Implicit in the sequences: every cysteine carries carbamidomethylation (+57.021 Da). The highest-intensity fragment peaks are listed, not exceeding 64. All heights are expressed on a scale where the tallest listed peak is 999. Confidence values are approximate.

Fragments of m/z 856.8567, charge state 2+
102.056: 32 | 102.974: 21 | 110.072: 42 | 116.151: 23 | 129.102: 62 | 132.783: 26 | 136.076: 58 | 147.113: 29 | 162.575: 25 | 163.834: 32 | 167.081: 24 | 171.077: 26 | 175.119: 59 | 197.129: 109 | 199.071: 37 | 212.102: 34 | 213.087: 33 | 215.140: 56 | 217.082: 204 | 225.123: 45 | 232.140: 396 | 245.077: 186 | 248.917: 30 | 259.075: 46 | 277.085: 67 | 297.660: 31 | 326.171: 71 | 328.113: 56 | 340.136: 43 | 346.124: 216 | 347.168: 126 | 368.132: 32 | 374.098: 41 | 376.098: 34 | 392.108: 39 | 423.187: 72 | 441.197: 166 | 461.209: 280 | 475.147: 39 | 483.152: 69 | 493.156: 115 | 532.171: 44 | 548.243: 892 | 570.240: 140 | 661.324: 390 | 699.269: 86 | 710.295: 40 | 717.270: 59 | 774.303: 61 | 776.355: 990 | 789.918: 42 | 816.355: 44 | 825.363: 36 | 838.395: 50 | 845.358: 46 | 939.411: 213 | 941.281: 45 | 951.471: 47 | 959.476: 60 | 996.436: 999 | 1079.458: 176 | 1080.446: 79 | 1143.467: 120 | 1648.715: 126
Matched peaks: y_1 +R at 175.119, y_2 +G at 232.140, y_3 +D at 347.168, y_4 +N at 461.209, y_5 +S at 548.243, y_6 +L at 661.324, y_7 +D at 776.355, y_8 +Y at 939.411, y_9 +G at 996.436, y_10 +M[Oxidation] at 1143.467, b_2 +[Gln->pyro-Glu]-QI at 225.123, b_3 +T at 326.171, b_4 +D at 441.197, b_5 +E at 570.240, b_6 +M[Oxidation] at 717.270, b_7 +G at 774.303, b_4-H2O at 423.187, b_6-H2O at 699.269, b_7-CH4SO at 710.295, a_2 at 197.129, int TD-H2O at 199.071, int IT at 215.140, int TD at 217.082, int DE at 245.077, int EM[Oxidation]-H2O at 259.075, int EM[Oxidation] at 277.085, int TDE-H2O at 328.113, int TDE at 346.124, int M[Oxidation]GYD at 483.152, int TDEM[Oxidation] at 493.156, Imm-E at 102.056, Imm-Y at 136.076
ID: [Gln->pyro-Glu]-QITDEM[Oxidation]GYDLSNDGR (0.99)
Modifications: cyclisation to pyroglutamate on the N-terminus and oxidation on M6 | Formula: C69H105N19O30S | Mass error: -0.4 ppm | Protein match: Cytosol aminopeptidase (S-Lap4, Q95R35) | Position in protein: 442-456 | Organism: Drosophila melanogaster

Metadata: The sample was obtained from Drosophila melanogaster. Sample conditions: strain: w1118; material: sperm from seminal vesicles; time: 7 days old; medium: cornmeal medium. Cleavage enzyme: trypsin. MS used: Q Exactive.